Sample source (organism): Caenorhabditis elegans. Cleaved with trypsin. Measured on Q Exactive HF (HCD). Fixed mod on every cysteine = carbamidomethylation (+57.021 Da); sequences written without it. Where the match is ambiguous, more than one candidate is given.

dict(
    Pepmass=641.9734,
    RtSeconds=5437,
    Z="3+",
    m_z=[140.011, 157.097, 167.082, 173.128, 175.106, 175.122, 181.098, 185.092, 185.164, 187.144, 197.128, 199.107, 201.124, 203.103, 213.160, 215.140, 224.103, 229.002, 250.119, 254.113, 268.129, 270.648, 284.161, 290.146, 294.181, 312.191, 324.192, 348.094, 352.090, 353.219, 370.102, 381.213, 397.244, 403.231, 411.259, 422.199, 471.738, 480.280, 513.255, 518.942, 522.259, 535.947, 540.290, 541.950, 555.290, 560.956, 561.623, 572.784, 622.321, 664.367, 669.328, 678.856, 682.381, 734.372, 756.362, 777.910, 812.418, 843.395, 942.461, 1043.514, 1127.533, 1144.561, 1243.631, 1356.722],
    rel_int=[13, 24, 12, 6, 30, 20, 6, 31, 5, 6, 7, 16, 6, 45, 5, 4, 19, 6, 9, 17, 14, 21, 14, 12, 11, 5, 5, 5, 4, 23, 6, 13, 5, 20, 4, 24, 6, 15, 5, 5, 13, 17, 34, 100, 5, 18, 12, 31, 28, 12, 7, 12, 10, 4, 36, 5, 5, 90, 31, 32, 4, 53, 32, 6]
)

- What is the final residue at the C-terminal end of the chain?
  Arginine (R)

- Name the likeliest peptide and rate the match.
  TTS[Phospho]PTIVTTVSSEHLDR
Est. probability: 95%

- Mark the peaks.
  173.13: internal VT-CO, 175.11: a2, 175.12: y1, 181.10: internal PT-H2O, 185.09: b2-H2O, 185.16: internal IV-CO, 187.14: internal TI-CO, 197.13: internal TI-H2O, 199.11: internal PT, 201.12: internal VT, 203.10: b2, 213.16: internal IV, 215.14: internal TI, 270.65: y4 2+, 290.15: y2, 294.18: internal PTI-H2O, 312.19: internal PTI, 352.09: b3-H2O, 370.10: b3, 403.23: y3, 411.26: internal PTIV, 422.20: y7 2+, 471.74: y8 2+, 513.26: y9-H2O 2+, 518.94: y14 3+, 522.26: y9 2+, 540.29: y4, 572.78: y10 2+, 622.32: y11 2+, 669.33: y5, 678.86: y12 2+, 682.38: b7-H3PO4, 756.36: y6, 777.91: y14 2+, 812.42: y15-H3PO4 2+, 843.40: y7, 942.46: y8, 1043.51: y9, 1127.53: y10-NH3, 1144.56: y10, 1243.63: y11, 1356.72: y12